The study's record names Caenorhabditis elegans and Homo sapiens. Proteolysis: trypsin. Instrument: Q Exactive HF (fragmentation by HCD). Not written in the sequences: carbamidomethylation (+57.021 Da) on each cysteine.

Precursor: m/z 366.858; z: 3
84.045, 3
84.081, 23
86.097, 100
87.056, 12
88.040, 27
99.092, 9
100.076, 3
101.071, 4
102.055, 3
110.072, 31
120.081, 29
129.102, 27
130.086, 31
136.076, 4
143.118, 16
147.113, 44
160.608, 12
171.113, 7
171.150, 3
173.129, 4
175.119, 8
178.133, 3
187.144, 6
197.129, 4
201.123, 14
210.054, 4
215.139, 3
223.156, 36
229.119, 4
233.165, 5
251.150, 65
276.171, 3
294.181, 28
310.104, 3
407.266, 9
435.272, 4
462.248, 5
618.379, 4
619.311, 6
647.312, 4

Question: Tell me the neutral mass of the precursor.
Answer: M = (m/z − 1.00728) × 3 = 1097.552 Da.

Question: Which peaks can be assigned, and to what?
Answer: 147.113 is y1, 294.181 is y2, 407.266 is y3, 251.150 is b2, 462.248 is b4, 129.102 is y1-H2O, 130.086 is y1-NH3, 276.171 is y2-H2O, 619.311 is y5-H2O, 223.156 is a2, 201.123 is internal-DL-CO, 229.119 is internal-DL, 84.081 is K-NH3 immonium, 86.097 is L/I immonium, 87.056 is N immonium, 88.040 is D immonium, 110.072 is H immonium, 120.081 is F immonium

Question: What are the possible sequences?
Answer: HLPNDDLFK [99%]